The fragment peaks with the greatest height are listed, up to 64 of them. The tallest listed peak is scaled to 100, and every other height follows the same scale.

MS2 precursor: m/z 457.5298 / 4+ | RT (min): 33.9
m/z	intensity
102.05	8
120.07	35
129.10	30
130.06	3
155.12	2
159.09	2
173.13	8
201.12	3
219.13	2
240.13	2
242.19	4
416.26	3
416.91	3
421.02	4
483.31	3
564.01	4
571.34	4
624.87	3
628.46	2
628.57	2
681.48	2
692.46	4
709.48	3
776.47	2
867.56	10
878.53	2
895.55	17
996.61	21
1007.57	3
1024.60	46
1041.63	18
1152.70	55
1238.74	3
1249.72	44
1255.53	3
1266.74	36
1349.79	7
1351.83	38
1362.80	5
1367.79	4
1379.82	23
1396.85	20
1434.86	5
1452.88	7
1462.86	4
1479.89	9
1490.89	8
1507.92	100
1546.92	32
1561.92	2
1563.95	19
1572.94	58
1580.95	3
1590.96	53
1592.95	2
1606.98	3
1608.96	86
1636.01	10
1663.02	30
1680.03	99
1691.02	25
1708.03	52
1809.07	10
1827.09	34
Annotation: 120.07 -> y_1, 219.13 -> y_2, 483.31 -> b_4, 709.48 -> b_6, 895.55 -> b_7, 1024.60 -> b_8, 1152.70 -> b_9, 1266.74 -> b_10, 1379.82 -> b_11, 1507.92 -> b_12, 1608.96 -> b_13, 1708.03 -> b_14, 102.05 -> y_1-H2O, 201.12 -> y_2-H2O, 692.46 -> b_6-NH3, 878.53 -> b_7-NH3, 1007.57 -> b_8-NH3, 1249.72 -> b_10-NH3, 624.87 -> b_10-H2O^2, 1362.80 -> b_11-NH3, 1490.89 -> b_12-NH3, 1590.96 -> b_13-H2O, 681.48 -> a_6, 867.56 -> a_7, 996.61 -> a_8, 1238.74 -> a_10, 1351.83 -> a_11, 1680.03 -> a_14, 1827.09 -> precursor, 242.19 -> internal LK, 159.09 -> immonium W
Peptide matches: {"VARRLIWEKNLKTVT": "99%"}
Chemical formula: C83H143N25O21
Calculated monoisotopic mass: 1826.0890 Da
Mass error: +0.6 ppm
Matched intensity: 70%
Bond coverage: 10 of 14
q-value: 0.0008
Protein match: Cathepsin S (CTSS, P25326)
Species: Bos taurus
Measured neutral mass: 1826.090 Da
Order not shown by the fragments: V1-R4

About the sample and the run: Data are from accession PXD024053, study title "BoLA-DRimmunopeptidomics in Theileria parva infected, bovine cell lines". The sample was taken from Bos taurus. Data were acquired on peptides that had not been treated with a protease.